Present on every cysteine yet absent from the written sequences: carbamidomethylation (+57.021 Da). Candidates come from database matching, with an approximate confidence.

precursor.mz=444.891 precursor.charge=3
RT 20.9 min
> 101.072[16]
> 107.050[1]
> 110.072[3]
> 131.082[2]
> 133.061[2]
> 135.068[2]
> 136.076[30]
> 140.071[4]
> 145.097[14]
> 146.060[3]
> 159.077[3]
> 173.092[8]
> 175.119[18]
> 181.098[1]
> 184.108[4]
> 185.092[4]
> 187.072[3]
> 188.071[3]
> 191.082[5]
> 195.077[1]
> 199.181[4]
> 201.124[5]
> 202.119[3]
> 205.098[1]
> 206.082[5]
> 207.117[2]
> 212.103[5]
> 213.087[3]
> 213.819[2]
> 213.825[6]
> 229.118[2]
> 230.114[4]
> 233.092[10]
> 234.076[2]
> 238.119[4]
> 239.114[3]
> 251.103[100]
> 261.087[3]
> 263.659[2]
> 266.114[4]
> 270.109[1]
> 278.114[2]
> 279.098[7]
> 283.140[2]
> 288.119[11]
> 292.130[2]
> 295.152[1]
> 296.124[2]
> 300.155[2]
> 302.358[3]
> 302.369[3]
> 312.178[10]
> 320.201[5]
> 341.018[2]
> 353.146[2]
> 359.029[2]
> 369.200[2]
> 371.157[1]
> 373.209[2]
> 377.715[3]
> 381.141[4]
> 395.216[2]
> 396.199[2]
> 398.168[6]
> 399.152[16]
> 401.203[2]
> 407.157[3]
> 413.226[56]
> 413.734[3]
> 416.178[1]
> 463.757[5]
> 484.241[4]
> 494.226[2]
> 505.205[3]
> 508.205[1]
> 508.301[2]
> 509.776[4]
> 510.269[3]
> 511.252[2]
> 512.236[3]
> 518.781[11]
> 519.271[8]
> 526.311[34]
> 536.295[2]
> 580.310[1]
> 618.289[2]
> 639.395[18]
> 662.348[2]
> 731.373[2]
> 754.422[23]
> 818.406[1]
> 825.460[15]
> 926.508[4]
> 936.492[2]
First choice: DYQTADLITHR
ID confidence: confident, 99%
Formula: C57H89N17O20; Theoretical neutral mass: 1331.6470 Da; Bonds covered: 9 of 10; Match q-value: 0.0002; Peptide ends: one end was not made by the enzyme; Residues the ladder does not order: D1-Y2
Peak labels: 101.072 [Imm-Q] | 110.072 [Imm-H] | 136.076 [Imm-Y] | 145.097 [int(TA-CO)] | 159.077 [int(AD-CO)] | 173.092 [int(TA)] | 175.119 [y1+] | 187.072 [int(AD)] | 201.124 [int(DL-CO)] | 202.119 [int(QT-CO)] | 207.117 [y3++] | 212.103 [int(QT-H2O)] | 229.118 [int(DL)] | 230.114 [int(QT)] | 239.114 [int(TH)] | 251.103 [a2+] | 261.087 [b2-H2O+] | 263.659 [y4++] | 270.109 [int(TAD-H2O)] | 279.098 [b2+] | 288.119 [int(TAD)] | 292.130 [int(YQ)] | 295.152 [y2-NH3+] | 300.155 [int(ADL)] | 312.178 [y2+] | 320.201 [y5++] | 369.200 [y6-NH3++] | 377.715 [y6++] | 395.216 [y3-H2O+] | 396.199 [y3-NH3+] | 401.203 [int(TADL)] | 407.157 [b3+] | 413.226 [y3+] | 416.178 [int(QTAD)] | 463.757 [y8++] | 508.205 [b4+] | 508.301 [y4-H2O+] | 518.781 [y9-H2O++] | 519.271 [y9-NH3++] | 526.311 [y4+] | 639.395 [y5+] | 754.422 [y6+] | 825.460 [y7+] | 926.508 [y8+]

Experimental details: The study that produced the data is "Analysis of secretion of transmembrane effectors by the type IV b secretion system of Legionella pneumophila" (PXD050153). The sample was sourced from Legionella pneumophila. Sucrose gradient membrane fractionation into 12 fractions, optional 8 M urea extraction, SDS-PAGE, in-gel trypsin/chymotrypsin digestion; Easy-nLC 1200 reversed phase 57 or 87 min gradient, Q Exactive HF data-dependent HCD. Peptides were generated by digestion with trypsin. Fragmentation by HCD.